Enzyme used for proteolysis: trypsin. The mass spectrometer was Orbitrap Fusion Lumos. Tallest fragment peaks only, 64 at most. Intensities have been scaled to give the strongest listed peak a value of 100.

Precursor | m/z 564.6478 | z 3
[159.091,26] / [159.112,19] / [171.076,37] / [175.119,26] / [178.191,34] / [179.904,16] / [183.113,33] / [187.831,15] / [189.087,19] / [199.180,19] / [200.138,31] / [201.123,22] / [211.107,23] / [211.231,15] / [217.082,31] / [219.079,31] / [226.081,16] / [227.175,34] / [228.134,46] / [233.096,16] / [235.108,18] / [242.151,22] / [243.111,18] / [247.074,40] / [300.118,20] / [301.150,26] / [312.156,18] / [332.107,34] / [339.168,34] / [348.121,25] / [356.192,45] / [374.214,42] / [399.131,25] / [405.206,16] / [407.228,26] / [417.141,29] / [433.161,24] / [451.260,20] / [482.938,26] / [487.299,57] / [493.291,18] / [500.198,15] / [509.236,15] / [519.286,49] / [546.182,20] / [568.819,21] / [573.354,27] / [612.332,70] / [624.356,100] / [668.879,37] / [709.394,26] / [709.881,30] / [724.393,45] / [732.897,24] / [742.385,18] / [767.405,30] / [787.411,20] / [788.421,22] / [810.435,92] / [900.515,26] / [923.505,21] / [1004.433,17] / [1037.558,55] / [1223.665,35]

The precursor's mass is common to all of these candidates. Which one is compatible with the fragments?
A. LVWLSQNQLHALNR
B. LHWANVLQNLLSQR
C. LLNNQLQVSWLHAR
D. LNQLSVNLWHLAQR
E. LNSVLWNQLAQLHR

Which one? D, LNQLSVNLWHLAQR.

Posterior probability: 99%
Assigned peaks: 175.12 (y(1)); 374.21 (y(3)); 487.30 (y(4)); 624.36 (y(5)); 810.44 (y(6)); 1037.56 (y(8)); 519.29 (y(8) 2+); 568.82 (y(9) 2+); 1223.67 (y(10)); 612.33 (y(10) 2+); 668.88 (y(11) 2+); 732.90 (y(12) 2+); 228.13 (b(2)); 356.19 (b(3)); 724.39 (y(12)-NH3 2+); 211.11 (b(2)-NH3); 339.17 (b(3)-NH3); 451.26 (b(4)-H2O); 200.14 (a(2)); 183.11 (int. LS-H2O); 201.12 (int. LS); 242.15 (int. QL); 301.15 (int. SVN); 159.09 (immonium W)